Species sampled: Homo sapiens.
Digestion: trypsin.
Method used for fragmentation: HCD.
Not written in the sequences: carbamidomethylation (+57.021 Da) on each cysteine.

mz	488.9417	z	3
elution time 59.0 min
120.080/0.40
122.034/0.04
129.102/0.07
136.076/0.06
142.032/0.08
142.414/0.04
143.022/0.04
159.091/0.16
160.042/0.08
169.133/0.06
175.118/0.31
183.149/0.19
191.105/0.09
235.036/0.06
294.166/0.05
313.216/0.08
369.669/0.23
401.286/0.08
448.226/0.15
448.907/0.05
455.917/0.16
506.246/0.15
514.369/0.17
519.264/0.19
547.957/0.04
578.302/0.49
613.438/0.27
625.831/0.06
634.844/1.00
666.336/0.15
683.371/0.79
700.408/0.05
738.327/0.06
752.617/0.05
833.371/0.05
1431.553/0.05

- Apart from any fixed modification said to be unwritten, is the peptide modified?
  None to report.

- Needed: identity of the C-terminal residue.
  It is arginine (R).

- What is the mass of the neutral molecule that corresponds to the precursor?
  Result 1463.803 Da; calc: (m/z − 1.00728) × 3.

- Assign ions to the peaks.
  120.080: immonium F | 159.091: immonium W | 169.133: a2 | 175.118: y1 | 448.226: y3 | 455.917: y11(3+) | 519.264: y4 | 578.302: y9(2+) | 634.844: y10(2+) | 666.336: y5 | 683.371: y11(2+) | 700.408: internal PLSRVF

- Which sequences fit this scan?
  VPLSRVFFASWR - 99%